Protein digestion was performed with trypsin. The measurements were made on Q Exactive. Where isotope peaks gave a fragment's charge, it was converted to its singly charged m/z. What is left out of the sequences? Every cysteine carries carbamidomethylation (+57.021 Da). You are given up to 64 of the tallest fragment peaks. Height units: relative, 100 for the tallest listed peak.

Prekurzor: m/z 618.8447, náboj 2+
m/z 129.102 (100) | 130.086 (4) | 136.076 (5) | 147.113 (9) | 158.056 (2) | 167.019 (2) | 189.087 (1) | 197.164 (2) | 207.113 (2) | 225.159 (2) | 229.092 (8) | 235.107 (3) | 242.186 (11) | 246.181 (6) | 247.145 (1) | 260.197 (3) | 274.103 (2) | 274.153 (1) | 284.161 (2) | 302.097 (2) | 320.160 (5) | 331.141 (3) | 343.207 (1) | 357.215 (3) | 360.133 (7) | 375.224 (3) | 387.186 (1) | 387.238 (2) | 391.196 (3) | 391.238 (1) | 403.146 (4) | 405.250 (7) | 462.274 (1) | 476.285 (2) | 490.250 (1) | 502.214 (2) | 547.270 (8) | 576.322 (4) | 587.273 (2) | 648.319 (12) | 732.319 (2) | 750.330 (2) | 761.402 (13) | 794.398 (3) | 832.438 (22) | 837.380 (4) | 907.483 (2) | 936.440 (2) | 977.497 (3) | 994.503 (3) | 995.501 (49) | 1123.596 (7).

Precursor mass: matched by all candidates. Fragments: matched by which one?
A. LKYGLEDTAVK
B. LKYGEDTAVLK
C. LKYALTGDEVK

Select C (LKYALTGDEVK).

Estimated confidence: very strong, 99%
Fragment matches: y1-H2O = 129.102, y1-NH3 = 130.086, immonium Y = 136.076, y1 = 147.113, int. YA-CO = 207.113, b2-NH3 = 225.159, int. YA = 235.107, b2 = 242.186, y2 = 246.181, int. TGD = 274.103, int. GDE = 302.097, y3-H2O = 357.215, y3 = 375.224, int. LTGD = 387.186, b3-H2O = 387.238, int. TGDE = 403.146, b3 = 405.250, b4 = 476.285, y4 = 490.250, y5 = 547.270, y6 = 648.319, y7 = 761.402, y8 = 832.438, y9-H2O = 977.497, y9 = 995.501, y10 = 1123.596